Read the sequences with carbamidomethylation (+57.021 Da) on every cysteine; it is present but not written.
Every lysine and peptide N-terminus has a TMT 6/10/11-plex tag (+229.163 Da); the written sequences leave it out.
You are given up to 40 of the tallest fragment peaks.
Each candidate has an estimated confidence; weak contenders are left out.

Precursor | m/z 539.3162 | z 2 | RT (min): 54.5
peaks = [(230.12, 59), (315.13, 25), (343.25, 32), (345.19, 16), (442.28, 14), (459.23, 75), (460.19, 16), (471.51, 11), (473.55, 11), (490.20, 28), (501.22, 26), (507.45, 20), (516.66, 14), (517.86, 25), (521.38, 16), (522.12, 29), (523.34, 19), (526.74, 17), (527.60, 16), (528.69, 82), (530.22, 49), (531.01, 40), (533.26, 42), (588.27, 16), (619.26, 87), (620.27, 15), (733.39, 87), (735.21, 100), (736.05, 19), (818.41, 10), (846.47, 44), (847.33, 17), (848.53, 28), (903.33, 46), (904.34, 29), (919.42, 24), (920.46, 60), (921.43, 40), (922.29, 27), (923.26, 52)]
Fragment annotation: 230.12 (y4++) | 315.13 (a1) | 343.25 (b1) | 345.19 (y3) | 442.28 (y4-NH3) | 459.23 (y4) | 460.19 (y4 isotope) | 490.20 (b2) | 530.22 (prec-H2O++) | 588.27 (y5) | 619.26 (b3) | 620.27 (b3 isotope) | 733.39 (b4) | 735.21 (y6) | 736.05 (y6 isotope) | 846.47 (b5) | 847.33 (b5 isotope) | 903.33 (b6) | 904.34 (b6 isotope)
Top candidate: LFENIGR
Confidence: high
Runners-up: n/a
Chemical formula: C46[13C]4H81N12[15N]O13 | Theoretical neutral mass: 1076.6181 Da | Precursor mass error: -0.3 ppm | Explained intensity: 56% | Bond coverage: 6 of 6 | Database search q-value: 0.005 | Neutral mass: 1076.618 Da | Order taken from the database: none

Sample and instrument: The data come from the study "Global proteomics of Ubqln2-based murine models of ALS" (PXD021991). Organisms in this study: Homo sapiens and Mus musculus. Urea lysis, reduction/alkylation, methanol-chloroform precipitation, LysC/trypsin digestion, TMT10-plex labelling, basic-pH reversed-phase fractionation (12 fractions), nanoLC C18 with SPS-MS3 on an Orbitrap Fusion. Sample conditions: material: hippocampus; tmt channels: Ubqln2 knockout and wild type littermates mixed; method: TMT10-plex SPS-MS3, Orbitrap Fusion; fraction: 1. Proteins were cut into peptides with trypsin. Fragmentation used: CID. The fragment scans are low resolution (about ±0.5 m/z).